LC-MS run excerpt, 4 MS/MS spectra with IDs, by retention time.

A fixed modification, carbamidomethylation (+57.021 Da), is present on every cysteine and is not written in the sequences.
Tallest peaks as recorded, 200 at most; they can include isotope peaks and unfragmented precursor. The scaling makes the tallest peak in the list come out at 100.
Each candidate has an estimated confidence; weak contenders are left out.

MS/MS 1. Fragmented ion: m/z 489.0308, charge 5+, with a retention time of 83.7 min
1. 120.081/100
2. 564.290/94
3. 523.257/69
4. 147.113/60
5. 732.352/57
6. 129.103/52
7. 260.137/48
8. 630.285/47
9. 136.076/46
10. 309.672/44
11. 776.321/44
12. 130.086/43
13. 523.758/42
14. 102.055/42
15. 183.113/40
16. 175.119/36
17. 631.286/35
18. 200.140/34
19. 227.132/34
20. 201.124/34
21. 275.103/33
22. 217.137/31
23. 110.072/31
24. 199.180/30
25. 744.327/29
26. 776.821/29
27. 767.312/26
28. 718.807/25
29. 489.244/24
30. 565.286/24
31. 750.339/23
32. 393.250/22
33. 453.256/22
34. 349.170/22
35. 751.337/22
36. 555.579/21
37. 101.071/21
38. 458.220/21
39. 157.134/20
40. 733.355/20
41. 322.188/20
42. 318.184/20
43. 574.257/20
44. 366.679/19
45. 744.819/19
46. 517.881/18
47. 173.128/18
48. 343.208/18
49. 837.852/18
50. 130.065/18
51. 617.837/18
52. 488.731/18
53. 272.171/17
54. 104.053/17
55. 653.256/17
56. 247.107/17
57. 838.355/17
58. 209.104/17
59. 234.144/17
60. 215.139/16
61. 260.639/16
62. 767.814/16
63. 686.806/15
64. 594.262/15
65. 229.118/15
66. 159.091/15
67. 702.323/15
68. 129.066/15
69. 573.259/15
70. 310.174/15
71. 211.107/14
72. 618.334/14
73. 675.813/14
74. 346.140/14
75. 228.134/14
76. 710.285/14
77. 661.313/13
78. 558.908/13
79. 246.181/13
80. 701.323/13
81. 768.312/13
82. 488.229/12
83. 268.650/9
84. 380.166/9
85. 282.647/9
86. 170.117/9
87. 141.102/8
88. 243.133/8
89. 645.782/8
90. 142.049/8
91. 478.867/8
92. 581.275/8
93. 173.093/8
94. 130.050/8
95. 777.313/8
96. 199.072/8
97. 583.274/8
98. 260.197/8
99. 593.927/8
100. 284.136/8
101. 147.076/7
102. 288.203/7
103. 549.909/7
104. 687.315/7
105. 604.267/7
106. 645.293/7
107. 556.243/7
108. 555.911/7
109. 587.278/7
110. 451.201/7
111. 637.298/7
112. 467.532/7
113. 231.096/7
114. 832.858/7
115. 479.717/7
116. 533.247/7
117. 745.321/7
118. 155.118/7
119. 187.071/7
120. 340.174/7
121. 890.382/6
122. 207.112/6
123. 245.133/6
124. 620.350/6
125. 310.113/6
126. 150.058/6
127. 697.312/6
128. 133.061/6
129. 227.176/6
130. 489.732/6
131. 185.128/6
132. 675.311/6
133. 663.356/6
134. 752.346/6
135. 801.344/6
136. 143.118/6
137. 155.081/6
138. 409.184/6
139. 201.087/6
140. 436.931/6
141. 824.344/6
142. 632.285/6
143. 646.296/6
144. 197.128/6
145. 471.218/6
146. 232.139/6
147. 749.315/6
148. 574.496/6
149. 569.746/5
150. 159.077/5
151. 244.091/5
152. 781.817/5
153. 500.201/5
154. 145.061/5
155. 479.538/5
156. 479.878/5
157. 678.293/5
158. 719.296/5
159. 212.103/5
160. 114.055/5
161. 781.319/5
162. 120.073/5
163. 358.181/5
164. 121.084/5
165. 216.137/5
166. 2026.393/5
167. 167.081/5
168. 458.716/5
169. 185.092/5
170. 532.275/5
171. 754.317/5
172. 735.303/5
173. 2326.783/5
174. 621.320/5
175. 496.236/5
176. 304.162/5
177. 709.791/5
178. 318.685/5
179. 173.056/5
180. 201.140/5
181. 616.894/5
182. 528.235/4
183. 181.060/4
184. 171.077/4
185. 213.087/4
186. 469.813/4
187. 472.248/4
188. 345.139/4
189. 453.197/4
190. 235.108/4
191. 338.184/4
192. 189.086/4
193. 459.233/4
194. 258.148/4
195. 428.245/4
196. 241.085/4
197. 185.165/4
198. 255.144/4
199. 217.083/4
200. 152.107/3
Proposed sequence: LAHGGQVNLDM(ox)EDHRDEDFVK
Confidence: very strong, 99%
Could also be: -
Intensity explained: 35%
From protein: NSFL1 cofactor p47 (NSFL1C, Q9UNZ2)
Order not shown by the fragments: L1-A2, G4-Q6, E12-D13, H14-D18
Peak labels:
- 147.113: y1 +K
- 246.181: y2 +V
- 393.250: y3 +F
- 197.128: y3 2+
- 523.257: y8 2+
- 349.170: y8 3+
- 645.293: y10 2+ +ED
- 718.807: y11 2+ +M(ox)
- 479.538: y11 3+
- 776.321: y12 2+ +D
- 517.881: y12 3+
- 832.858: y13 2+ +L
- 555.579: y13 3+
- 185.128: b2 +LA
- 322.188: b3 +H
- 564.290: b6 +GGQ
- 282.647: b6 2+
- 663.356: b7 +V
- 129.103: y1-H2O
- 130.086: y1-NH3
- 686.806: y11-CH4SO 2+
- 710.285: y11-NH3 2+
- 744.327: y12-CH4SO 2+
- 767.312: y12-H2O 2+
- 824.344: y13-NH3 2+
- 157.134: a2
- 380.166: int(HGGQ)
- 101.071: imm(Q)
- 102.055: imm(E)
- 104.053: imm(M)
- 110.072: imm(H)
- 120.081: imm(F)
- 121.084: imm(F) M+1
- 523.758: y8 2+ M+1
- 555.911: y13 3+ M+1
- 556.243: y13 3+ M+2
- 767.814: y12-H2O 2+ M+1
- 768.312: y12-H2O 2+ M+2
- 776.821: y12 2+ M+1

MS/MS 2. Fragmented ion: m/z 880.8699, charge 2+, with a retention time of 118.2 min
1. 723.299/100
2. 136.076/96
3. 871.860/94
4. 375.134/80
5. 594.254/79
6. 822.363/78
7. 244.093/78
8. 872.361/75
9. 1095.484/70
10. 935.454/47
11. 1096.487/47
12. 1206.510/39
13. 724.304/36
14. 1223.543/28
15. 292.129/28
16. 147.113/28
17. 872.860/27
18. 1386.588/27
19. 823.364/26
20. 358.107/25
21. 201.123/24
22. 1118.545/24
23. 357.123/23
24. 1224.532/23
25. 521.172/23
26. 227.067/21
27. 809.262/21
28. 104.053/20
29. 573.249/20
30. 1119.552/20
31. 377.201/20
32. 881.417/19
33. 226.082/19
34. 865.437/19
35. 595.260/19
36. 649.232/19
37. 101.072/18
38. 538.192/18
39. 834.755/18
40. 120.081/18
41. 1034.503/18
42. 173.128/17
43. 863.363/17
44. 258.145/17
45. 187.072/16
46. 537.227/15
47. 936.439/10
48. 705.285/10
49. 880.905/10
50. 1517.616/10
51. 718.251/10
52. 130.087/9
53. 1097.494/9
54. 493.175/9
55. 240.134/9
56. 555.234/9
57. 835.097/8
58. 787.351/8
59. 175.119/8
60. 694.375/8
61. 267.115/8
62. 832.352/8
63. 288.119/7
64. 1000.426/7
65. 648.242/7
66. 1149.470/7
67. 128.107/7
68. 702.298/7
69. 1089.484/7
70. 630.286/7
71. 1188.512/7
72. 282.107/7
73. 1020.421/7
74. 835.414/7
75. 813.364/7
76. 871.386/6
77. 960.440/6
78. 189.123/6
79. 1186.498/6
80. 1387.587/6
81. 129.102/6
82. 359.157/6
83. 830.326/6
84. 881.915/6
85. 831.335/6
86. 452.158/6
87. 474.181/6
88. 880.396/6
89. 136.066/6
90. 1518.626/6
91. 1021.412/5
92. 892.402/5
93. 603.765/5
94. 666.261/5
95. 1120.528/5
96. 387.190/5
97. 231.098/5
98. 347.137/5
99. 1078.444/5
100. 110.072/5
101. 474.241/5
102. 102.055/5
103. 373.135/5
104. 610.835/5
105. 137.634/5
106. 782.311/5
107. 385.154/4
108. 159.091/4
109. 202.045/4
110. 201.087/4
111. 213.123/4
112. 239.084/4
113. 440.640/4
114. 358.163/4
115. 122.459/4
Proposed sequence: QDMYQCLVEGCTEK
Confidence: very strong, 99%
Could also be: -
Intensity explained: 73%
From protein: Zinc finger protein 511 (ZNF511, Q8NB15)
Order not shown by the fragments: Q1-D2, T12-E13
Peak labels:
- 147.113: y1 +K
- 377.201: y3 +TE
- 537.227: y4 +C
- 594.254: y5 +G
- 723.299: y6 +E
- 822.363: y7 +V
- 935.454: y8 +L
- 1095.484: y9 +C
- 1223.543: y10 +Q
- 1386.588: y11 +Y
- 1517.616: y12 +M
- 244.093: b2 +QD
- 375.134: b3 +M
- 538.192: b4 +Y
- 666.261: b5 +Q
- 129.102: y1-H2O
- 130.087: y1-NH3
- 258.145: y2-H2O
- 705.285: y6-H2O
- 1078.444: y9-NH3
- 603.765: y10-NH3 2+
- 226.082: b2-H2O
- 227.067: b2-NH3
- 357.123: b3-H2O
- 358.107: b3-NH3
- 521.172: b4-NH3
- 648.242: b5-H2O
- 649.232: b5-NH3
- 809.262: b6-NH3
- 1020.421: b8-H2O
- 1021.412: b8-NH3
- 1149.470: b9-H2O
- 1206.510: b10-H2O
- 101.072: a1
- 347.137: a3
- 871.860: parent-H2O 2+
- 187.072: int(EG)
- 231.098: int(TE)
- 292.129: int(YQ)
- 452.158: int(YQC)
- 102.055: imm(E)
- 104.053: imm(M)
- 136.076: imm(Y)
- 595.260: y5 M+1
- 724.304: y6 M+1
- 823.364: y7 M+1
- 872.361: parent-H2O 2+ M+1
- 872.860: parent-H2O 2+ M+2
- 1096.487: y9 M+1
- 1097.494: y9 M+2
- 1387.587: y11 M+1
- 1518.626: y12 M+1

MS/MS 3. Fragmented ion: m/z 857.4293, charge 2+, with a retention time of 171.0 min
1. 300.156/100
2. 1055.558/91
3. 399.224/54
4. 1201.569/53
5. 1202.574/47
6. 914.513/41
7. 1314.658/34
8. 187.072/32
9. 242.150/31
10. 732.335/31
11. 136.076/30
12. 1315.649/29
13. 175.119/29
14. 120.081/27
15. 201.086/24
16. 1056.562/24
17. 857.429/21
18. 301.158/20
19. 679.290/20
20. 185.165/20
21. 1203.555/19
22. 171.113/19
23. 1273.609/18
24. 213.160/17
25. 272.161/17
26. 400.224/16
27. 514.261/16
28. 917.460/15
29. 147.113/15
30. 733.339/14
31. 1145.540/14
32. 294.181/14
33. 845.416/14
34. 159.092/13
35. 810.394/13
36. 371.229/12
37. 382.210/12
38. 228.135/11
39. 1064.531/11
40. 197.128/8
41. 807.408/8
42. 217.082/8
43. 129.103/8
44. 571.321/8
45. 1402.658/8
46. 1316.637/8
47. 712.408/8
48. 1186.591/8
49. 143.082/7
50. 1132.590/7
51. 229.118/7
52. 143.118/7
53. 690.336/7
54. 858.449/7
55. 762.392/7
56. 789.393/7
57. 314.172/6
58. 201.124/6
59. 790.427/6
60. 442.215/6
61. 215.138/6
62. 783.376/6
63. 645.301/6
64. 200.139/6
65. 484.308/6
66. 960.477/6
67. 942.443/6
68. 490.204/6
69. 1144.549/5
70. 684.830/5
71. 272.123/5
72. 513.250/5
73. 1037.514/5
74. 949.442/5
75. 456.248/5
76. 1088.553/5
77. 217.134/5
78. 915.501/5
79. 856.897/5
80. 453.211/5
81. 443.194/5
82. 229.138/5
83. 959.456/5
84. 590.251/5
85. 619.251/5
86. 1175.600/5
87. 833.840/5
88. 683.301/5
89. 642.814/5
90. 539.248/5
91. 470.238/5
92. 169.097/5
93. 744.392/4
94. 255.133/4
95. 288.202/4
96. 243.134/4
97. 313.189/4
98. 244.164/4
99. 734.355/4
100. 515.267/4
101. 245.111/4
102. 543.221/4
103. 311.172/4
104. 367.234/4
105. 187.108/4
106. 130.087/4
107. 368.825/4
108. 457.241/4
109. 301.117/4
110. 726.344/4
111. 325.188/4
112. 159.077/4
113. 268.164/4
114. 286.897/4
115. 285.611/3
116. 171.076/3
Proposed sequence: GEIVIGGQNISMGYFK picked at isotope +1
Confidence: strong, 90%
Could also be: -
Intensity explained: 42%
From protein: Long-chain-fatty-acid--CoA ligase 4 (ACSL4, O60488)
Order not shown by the fragments: G1-E2, G7-Q8
Peak labels:
- 147.113: y1 +K
- 294.181: y2 +F
- 457.241: y3 +Y
- 514.261: y4 +G
- 645.301: y5 +M
- 732.335: y6 +S
- 845.416: y7 +I
- 959.456: y8 +N
- 1144.549: y10 +GQ
- 1201.569: y11 +G
- 1314.658: y12 +I
- 187.072: b2 +GE
- 300.156: b3 +I
- 399.224: b4 +V
- 129.103: y1-H2O
- 130.087: y1-NH3
- 942.443: y8-NH3
- 1402.658: b14-NH3
- 159.077: a2
- 272.161: a3
- 371.229: a4
- 228.135: int(IGG)
- 120.081: imm(F)
- 136.076: imm(Y)
- 301.158: b3 M+1
- 400.224: b4 M+1
- 515.267: y4 M+1
- 733.339: y6 M+1
- 1202.574: y11 M+1

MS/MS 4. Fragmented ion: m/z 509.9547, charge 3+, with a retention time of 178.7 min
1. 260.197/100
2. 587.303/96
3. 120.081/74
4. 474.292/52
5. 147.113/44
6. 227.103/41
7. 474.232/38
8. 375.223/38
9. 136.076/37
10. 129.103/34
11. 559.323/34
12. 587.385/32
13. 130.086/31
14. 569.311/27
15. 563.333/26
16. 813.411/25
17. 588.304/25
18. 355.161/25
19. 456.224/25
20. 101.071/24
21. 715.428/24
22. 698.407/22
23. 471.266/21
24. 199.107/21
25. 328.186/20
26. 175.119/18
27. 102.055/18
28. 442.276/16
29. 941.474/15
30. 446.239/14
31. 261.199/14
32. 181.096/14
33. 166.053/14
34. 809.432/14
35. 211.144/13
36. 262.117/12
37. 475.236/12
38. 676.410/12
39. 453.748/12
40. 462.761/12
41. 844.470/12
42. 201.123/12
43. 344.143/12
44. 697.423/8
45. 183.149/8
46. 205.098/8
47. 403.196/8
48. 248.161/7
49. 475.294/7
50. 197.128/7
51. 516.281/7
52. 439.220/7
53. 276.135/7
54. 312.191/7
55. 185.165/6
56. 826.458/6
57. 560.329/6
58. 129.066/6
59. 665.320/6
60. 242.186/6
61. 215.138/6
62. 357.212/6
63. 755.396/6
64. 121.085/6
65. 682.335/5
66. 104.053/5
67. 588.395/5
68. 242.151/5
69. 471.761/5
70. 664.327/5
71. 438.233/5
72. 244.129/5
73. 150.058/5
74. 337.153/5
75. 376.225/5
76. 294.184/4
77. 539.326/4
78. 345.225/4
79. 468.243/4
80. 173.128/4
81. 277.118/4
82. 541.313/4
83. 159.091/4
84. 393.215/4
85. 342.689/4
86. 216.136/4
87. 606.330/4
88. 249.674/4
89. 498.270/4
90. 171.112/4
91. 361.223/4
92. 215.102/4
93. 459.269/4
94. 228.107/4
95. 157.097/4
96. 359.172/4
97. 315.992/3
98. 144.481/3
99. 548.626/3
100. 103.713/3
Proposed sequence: LPTFGAPEQLVDLK
Confidence: very strong, 99%
Could also be: -
Intensity explained: 63%
From protein: E3 ubiquitin/ISG15 ligase TRIM25 (TRIM25, Q14258)
Order not shown by the fragments: L1-P2, F4-G5
Peak labels:
- 147.113: y1 +K
- 260.197: y2 +L
- 375.223: y3 +D
- 474.292: y4 +V
- 587.385: y5 +L
- 715.428: y6 +Q
- 844.470: y7 +E
- 471.266: y8 2+ +P
- 211.144: b2 +LP
- 312.191: b3 +T
- 516.281: b5 +FG
- 813.411: b8 +APE
- 941.474: b9 +Q
- 129.103: y1-H2O
- 130.086: y1-NH3
- 242.186: y2-H2O
- 357.212: y3-H2O
- 697.423: y6-H2O
- 698.407: y6-NH3
- 826.458: y7-H2O
- 462.761: y8-NH3 2+
- 294.184: b3-H2O
- 498.270: b5-H2O
- 569.311: b6-H2O
- 183.149: a2
- 129.066: int(GA)
- 171.112: int(PT-CO)
- 181.096: int(PT-H2O)
- 199.107: int(PT)
- 205.098: int(FG)
- 215.102: int(VD)
- 227.103: int(PE)
- 242.151: int(QL)
- 276.135: int(FGA)
- 328.186: int(LVD)
- 337.153: int(PEQ-H2O)
- 355.161: int(PEQ)
- 403.196: int(PTFG)
- 468.243: int(PEQL)
- 474.232: int(PTFGA)
- 682.335: int(PEQLVD)
- 101.071: imm(Q)
- 102.055: imm(E)
- 120.081: imm(F)
- 121.085: imm(F) M+1
- 228.107: int(PE) M+1
- 261.199: y2 M+1
- 376.225: y3 M+1
- 475.236: int(PTFGA) M+1
- 475.294: y4 M+1

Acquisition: The sample analysed here came from Homo sapiens. Proteomes of microdissected cells from formalin-fixed paraffin-embedded human colorectal normal mucosa, adenoma and cancer were compared. The design supports comparison of disease groups across patients, with several runs per patient sample. The proteins were cleaved with trypsin. MS2 fragmentation method: HCD.